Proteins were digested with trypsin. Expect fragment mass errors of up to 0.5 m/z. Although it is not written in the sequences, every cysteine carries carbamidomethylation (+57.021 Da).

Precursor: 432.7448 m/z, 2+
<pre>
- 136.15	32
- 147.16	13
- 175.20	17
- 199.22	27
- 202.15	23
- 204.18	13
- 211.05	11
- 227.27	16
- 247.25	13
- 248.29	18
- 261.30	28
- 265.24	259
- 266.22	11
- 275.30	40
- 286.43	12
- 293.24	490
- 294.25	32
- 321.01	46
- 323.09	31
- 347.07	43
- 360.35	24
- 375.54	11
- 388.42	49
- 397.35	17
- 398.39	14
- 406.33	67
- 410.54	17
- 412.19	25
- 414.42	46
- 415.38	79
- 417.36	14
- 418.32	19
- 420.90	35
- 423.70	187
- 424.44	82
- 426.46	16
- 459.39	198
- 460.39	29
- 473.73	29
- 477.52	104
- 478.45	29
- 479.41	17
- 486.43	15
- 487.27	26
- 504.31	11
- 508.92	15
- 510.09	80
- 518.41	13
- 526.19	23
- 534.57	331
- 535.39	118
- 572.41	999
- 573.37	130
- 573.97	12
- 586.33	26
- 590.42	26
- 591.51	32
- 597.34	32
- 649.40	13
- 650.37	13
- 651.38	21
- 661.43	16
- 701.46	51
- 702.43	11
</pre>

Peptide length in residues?
8 residues in total.

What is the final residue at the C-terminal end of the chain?
Lysine, i.e. K.

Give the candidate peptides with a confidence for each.
YEIAIAGK
Chance of being right: 0.99

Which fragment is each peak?
265.24 (a2); 293.24 (b2); 406.33 (b3); 423.70 (precursor-H2O++); 459.39 (y5); 460.39 (y5 isotope); 477.52 (b4); 478.45 (b4 isotope); 572.41 (y6); 573.37 (y6 isotope); 590.42 (b5)

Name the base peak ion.
That's y6 at m/z 572.41, in other words the last 6 residues (IAIAGK), charge 1+.

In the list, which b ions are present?
b2, b3, b4 and b5.